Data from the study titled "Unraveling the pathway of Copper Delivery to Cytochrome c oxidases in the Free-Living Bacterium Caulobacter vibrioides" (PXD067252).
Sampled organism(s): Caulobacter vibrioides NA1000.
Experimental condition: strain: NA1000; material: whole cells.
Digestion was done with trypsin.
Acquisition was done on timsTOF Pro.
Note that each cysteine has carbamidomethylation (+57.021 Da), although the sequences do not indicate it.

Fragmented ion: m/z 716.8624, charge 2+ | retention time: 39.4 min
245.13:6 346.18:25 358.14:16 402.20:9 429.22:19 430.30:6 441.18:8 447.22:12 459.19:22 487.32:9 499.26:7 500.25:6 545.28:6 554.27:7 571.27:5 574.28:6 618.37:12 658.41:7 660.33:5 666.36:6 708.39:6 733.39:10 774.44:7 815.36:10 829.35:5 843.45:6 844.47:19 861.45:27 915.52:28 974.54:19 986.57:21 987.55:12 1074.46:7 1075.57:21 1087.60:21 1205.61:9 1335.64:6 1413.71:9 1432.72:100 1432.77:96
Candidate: PMETIQDMAGLVK, 99%
Elemental formula: C61H105N15O20S2; Theoretical neutral mass: 1431.7102 Da; Share of listed intensity explained: 43%; Bonds covered: 7 of 12; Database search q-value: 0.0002; Protein match: NADH-quinone oxidoreductase subunit N (nuoN, A0A0H3CAW8); Protein positions: 354-366; Neutral mass: 1431.710 Da
Explained peaks:
* 1432.72 = prec
* 861.45 = y8
* 459.19 = b4
* 1075.57 = y10
* 974.54 = y9
* 358.14 = b3
* 618.37 = y6
* 815.36 = b7
* 733.39 = y7
* 487.32 = y5
* 441.18 = b4-H2O
* 1074.46 = b10
* 554.27 = b5-H2O
* 843.45 = y8-H2O